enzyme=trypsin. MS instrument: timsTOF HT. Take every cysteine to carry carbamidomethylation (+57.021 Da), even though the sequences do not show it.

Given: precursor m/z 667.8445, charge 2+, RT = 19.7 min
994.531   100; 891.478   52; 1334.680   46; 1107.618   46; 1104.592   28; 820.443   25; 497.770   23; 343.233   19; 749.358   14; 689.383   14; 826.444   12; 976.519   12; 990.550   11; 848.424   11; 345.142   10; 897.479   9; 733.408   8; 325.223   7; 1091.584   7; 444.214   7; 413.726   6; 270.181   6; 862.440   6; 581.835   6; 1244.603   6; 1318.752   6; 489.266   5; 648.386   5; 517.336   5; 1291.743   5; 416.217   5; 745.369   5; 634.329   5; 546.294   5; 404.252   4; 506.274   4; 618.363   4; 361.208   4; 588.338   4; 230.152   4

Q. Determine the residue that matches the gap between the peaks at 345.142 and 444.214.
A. Gap of 99.072 observed, consistent with residue mass 99.068 for valine (V).

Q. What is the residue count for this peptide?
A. 12 residues long.

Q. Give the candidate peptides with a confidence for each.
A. TENVASSELKEK
Match confidence: almost certain

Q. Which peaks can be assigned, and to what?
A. 345.14 b(3) | 404.25 y(3) | 416.22 a(4) | 444.21 b(4) | 517.34 y(4) | 733.41 y(6) | 820.44 y(7) | 891.48 y(8) | 990.55 y(9) | 1104.59 y(10) | 1334.68 parent

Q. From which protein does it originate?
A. PorT family protein (D1631_06755, A0A3M7TFH6), residues 203 to 214 (not unique: other genes encoding it, 1).

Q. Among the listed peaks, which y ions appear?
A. y3, y4, y6, y7, y8, y9 and y10.

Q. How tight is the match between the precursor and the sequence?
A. Calc. m/z 667.8435, error +1.4 ppm.